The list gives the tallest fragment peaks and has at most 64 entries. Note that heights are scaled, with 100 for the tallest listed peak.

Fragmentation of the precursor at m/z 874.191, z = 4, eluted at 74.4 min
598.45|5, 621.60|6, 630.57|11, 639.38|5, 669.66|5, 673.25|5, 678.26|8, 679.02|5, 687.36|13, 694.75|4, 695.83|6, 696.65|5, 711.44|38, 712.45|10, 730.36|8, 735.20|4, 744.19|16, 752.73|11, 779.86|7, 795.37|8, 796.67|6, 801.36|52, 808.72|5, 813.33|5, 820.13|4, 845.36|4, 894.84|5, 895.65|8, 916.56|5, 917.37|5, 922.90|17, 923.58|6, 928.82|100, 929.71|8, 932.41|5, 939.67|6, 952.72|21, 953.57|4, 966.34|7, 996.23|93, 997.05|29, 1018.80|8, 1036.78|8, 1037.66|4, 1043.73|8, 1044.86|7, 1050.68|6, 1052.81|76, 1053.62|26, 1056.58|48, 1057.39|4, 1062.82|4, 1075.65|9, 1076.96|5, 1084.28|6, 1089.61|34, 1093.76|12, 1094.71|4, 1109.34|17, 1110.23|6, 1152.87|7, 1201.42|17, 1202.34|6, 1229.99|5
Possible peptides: {"DLVNRLPGGNGPSILSDETVAAIC(+57.02)C(+57.02)ALHEVTSK": "near certain"}
Modifications: carbamidomethylation on C24 and carbamidomethylation on C25
Formula: C147H245N43O51S2
Theoretical neutral mass: 3492.7341 Da
Share of listed intensity explained: 61%
Cleavages seen: 11 of 32
Precursor neutral mass: 3492.735 Da
Marked peaks:
598.45|5 b5, 621.60|6 unknown, 630.57|11 unknown, 639.38|5 unknown, 669.66|5 unknown, 673.25|5 unknown, 678.26|8 unknown, 679.02|5 unknown, 687.36|13 unknown, 694.75|4 unknown, 695.83|6 unknown, 696.65|5 unknown, 711.44|38 b6, 712.45|10 b6 iso1, 730.36|8 unknown, 735.20|4 unknown, 744.19|16 unknown, 752.73|11 b15++, 779.86|7 unknown, 795.37|8 unknown, 796.67|6 unknown, 801.36|52 y22+++, 808.72|5 b7, 813.33|5 unknown, 820.13|4 unknown, 845.36|4 unknown, 894.84|5 unknown, 895.65|8 unknown, 916.56|5 unknown, 917.37|5 unknown, 922.90|17 unknown, 923.58|6 unknown, 928.82|100 y27+++, 929.71|8 unknown, 932.41|5 unknown, 939.67|6 unknown, 952.72|21 y17++, 953.57|4 unknown, 966.34|7 unknown, 996.23|93 y18++, 997.05|29 unknown, 1018.80|8 unknown, 1036.78|8 b10, 1037.66|4 b10 iso1, 1043.73|8 y19-H2O++, 1044.86|7 unknown, 1050.68|6 unknown, 1052.81|76 y19++, 1053.62|26 unknown, 1056.58|48 y30+++, 1057.39|4 unknown, 1062.82|4 unknown, 1075.65|9 b11-H2O, 1076.96|5 unknown, 1084.28|6 unknown, 1089.61|34 unknown, 1093.76|12 b11, 1094.71|4 b11 iso1, 1109.34|17 y20++, 1110.23|6 unknown, 1152.87|7 y21++, 1201.42|17 y22++, 1202.34|6 unknown, 1229.99|5 y23++

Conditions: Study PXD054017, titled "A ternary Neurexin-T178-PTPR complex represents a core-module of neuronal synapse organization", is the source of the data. Species in the dataset: Mus musculus and Rattus norvegicus. The sample: material: brain membrane fraction; treatment: affinity purification with anti-NRX1A; method: Orbitrap Elite, CID top10. Cleaved with trypsin. Peptides were fragmented with CID. Fragment m/z values are accurate only to about 0.5.